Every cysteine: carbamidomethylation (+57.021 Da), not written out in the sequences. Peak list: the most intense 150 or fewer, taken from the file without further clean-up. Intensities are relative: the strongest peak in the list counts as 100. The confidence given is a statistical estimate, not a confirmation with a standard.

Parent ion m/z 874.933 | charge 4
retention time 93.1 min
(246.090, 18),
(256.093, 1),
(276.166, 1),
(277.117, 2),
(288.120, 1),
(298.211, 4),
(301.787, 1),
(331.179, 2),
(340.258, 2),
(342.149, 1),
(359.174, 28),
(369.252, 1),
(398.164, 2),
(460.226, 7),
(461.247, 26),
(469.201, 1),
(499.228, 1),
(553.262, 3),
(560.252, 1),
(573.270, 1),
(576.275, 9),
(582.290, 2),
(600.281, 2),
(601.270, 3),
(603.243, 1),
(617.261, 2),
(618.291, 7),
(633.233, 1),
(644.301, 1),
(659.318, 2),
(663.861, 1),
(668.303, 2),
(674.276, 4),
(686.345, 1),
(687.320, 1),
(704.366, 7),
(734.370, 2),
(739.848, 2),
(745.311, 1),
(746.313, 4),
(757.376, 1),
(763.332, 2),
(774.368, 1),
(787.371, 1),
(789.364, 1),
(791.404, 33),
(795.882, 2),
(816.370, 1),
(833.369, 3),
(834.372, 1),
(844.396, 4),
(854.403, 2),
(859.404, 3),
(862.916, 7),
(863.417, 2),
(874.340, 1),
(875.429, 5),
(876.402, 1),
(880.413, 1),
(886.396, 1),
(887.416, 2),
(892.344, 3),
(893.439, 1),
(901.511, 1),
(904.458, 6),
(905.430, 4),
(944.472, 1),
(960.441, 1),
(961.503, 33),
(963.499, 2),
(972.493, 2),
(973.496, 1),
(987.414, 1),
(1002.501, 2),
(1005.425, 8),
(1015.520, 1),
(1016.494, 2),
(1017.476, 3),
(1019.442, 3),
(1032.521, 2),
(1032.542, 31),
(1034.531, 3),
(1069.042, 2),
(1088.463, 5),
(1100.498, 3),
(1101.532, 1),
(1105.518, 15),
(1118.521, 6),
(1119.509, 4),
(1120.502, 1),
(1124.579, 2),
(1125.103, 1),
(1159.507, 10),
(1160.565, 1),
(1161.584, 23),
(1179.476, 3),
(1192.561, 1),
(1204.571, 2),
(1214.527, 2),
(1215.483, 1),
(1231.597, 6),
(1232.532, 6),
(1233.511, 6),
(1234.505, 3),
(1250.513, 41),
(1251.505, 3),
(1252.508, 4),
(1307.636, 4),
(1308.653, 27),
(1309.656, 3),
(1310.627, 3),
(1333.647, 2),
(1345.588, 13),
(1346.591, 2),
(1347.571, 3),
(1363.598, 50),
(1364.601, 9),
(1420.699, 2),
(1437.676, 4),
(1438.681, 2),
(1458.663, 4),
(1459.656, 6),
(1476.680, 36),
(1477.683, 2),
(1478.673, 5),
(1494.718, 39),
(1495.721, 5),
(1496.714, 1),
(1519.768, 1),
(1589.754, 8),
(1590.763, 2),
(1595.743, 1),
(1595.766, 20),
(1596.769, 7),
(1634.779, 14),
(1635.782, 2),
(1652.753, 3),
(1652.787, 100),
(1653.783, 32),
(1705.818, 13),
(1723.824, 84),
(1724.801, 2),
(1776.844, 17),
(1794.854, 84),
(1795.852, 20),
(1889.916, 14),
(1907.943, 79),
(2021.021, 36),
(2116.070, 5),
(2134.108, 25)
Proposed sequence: NMITGTSQADCAILIIAAGTGEFEAGISKDGQTR
Reliability: almost certain, 98%
Other possibilities: none close
Chemical formula: C146H242N42O53S2
Backbone bonds with an ion: 24 of 33
Protein: Elongation factor 1-alpha (TEF, Q09069)
Taxon: Sordaria macrospora
Precursor neutral mass: 3495.703 Da
Residues the ladder does not order: N1-M2, G5-T6, S7-D10, G21-E22, G26-I27, G31-Q32, T33-R34
Peak annotations: y16 at 1652.787, y18 at 1794.854, y17 at 1723.824, y19 at 1907.943, b13 at 1363.598, b12 at 1250.513, y14 at 1494.718, y20 at 2021.021, b14 at 1476.680, y7 at 791.404, y9 at 961.503, y16 isotope at 1653.783, y10 at 1032.542, b3 at 359.174, y12 at 1308.653, y4 at 461.247, y21 at 2134.108, y11 at 1161.584, y18 isotope at 1795.852, y15 at 1595.766, b2 at 246.090, y18-H2O at 1776.844, y16-H2O at 1634.779, b13-H2O at 1345.588, y17-H2O at 1705.818, b13 isotope at 1364.601, y5 at 576.275, b15 at 1589.754, b6 at 618.291, b4 at 460.226, y6 at 704.366, y15 isotope at 1596.769, b14-NH3 at 1459.656, y14 isotope at 1495.721, b14-H2O at 1458.663, internal AIL at 298.211, b11 at 1179.476, b6-NH3 at 601.270, b10 at 1019.442, y12 isotope at 1309.656, b15 isotope at 1590.763, b13-H2O isotope at 1346.591, b14 isotope at 1477.683, y16-H2O isotope at 1635.782, internal ILI at 340.258, a3 at 331.179, b6-H2O at 600.281, internal EF at 277.117, y20-NH3++ at 1002.501, y10-NH3 at 1015.520, y14 2nd isotope at 1496.714, internal IIAA at 369.252, y9-NH3 at 944.472, y7-NH3 at 774.368, y2 at 276.166, internal TGE at 288.120, b5-H2O at 499.228, b3-NH3 at 342.149

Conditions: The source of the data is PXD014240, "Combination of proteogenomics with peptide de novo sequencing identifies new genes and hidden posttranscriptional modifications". The sample material stems from Sordaria macrospora. Recorded for this sample: strain: R19027 (wild type); genotype: wild type; genome: PRJNA391581; material: mycelium; time: 7 days; medium: BMM liquid medium; method: trypsin digestion, pH 8. Digest: trypsin.